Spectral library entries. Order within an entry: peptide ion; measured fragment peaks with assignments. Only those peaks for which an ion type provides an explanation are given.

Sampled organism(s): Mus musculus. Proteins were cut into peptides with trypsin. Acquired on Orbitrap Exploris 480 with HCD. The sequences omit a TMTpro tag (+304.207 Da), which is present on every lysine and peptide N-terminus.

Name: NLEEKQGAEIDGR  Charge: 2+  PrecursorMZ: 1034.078
• m/z 232.142 (10000) <y2>
• m/z 1025.565 (2407) <p-NH3^2>
• m/z 717.356 (2003) <y7>
• m/z 1836.011 (1980) <b11>
• m/z 419.260 (1791) <b1>
• m/z 175.120 (1577) <y1>
• m/z 1277.719 (1252) <y9>
• m/z 661.388 (1065) <b3>
• m/z 305.217 (1016) <whole tag>
• m/z 1648.899 (893) <y12>
• m/z 1535.809 (886) <y11>
• m/z 460.254 (868) <y4>
• m/z 1350.795 (724) <b6>
• m/z 1406.764 (676) <y10>
• m/z 158.093 (657) <y1-NH3>
• m/z 1607.905 (651) <b9>
• m/z 589.298 (637) <y5>
• m/z 790.429 (596) <b4>
• m/z 1025.072 (548) <p-H2O^2>
• m/z 532.345 (525) <b2>
• m/z 845.417 (523) <y8>
Probability correct: 0.99